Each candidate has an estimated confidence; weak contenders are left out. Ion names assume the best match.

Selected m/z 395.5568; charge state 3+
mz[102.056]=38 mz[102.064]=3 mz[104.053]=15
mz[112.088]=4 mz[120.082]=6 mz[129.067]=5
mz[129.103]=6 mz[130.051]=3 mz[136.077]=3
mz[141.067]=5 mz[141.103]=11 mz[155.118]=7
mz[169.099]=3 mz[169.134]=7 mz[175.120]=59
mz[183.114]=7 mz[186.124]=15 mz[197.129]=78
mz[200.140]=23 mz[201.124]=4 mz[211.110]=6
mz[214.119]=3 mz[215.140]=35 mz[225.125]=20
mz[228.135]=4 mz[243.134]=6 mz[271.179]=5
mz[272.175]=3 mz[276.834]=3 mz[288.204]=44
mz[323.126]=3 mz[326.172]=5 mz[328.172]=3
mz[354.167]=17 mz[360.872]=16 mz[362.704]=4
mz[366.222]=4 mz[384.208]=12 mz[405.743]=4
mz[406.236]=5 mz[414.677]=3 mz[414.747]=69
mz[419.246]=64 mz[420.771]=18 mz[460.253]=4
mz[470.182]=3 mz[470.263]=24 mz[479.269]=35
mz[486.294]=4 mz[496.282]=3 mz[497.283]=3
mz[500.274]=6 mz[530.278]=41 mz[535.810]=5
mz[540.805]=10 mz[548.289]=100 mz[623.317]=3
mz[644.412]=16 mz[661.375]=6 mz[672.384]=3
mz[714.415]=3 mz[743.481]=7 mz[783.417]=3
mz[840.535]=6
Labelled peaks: y1 +R (175.120) | y5^2 (366.222) | y6^2 +P (414.747) | y6^3 (276.834) | y7^2 +E (479.269) | y8^2 +I (535.810) | b2 +NI (228.135) | y3-NH3 (500.274) | y6-H2O^2 (405.743) | y6-NH3^2 (406.236) | y7-H2O^2 (470.263) | b2-NH3 (211.110) | a2 (200.140) | Imm-E (102.056) | Imm-R-NH3 (112.088)
Top hit: NIEPTIWRR (almost certain, 98%)
Modifications: none; Formula: C53H85N17O14; Calculated monoisotopic mass: 1183.6462 Da; Precursor error: +2.0 ppm; Intensity explained: 31%; Cleavages seen: 5 of 8; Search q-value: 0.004; Protein match: Plasmid pRiA4b ORF-3 protein (DEACI_1711, A0A8S0VY48); Organism: Acididesulfobacillus acetoxydans; Measured neutral mass: 1183.649 Da

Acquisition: The sample was obtained from Acididesulfobacillus acetoxydans. Cleaved with trypsin. Fragmentation: HCD; instrument: Orbitrap Exploris 480.